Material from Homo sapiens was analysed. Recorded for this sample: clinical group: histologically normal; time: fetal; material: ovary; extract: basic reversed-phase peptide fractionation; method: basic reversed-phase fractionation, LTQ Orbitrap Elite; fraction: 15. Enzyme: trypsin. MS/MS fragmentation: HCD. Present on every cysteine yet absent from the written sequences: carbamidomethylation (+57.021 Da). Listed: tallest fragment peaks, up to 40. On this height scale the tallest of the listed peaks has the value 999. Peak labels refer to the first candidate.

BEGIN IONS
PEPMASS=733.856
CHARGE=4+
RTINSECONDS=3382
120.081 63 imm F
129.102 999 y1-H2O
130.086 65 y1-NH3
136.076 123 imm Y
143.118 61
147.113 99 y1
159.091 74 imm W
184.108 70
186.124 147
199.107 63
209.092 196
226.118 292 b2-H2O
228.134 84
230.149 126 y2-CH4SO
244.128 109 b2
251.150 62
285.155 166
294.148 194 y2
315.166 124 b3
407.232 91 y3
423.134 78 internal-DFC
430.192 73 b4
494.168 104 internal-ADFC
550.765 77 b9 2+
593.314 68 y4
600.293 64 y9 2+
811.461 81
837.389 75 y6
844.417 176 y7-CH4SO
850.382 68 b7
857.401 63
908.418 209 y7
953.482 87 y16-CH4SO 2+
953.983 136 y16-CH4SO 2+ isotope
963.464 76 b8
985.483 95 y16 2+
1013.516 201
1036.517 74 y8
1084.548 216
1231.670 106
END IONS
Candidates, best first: {"DKADFCIIHYAGKVDYKADEWLM[Oxidation]K": 0.99}
Elemental formula: C133H198N32O39S2 | Calculated monoisotopic mass: 2931.3935 Da | Intensity explained: 72% | Bond coverage: 14 of 23 | Precursor neutral mass: 2931.395 Da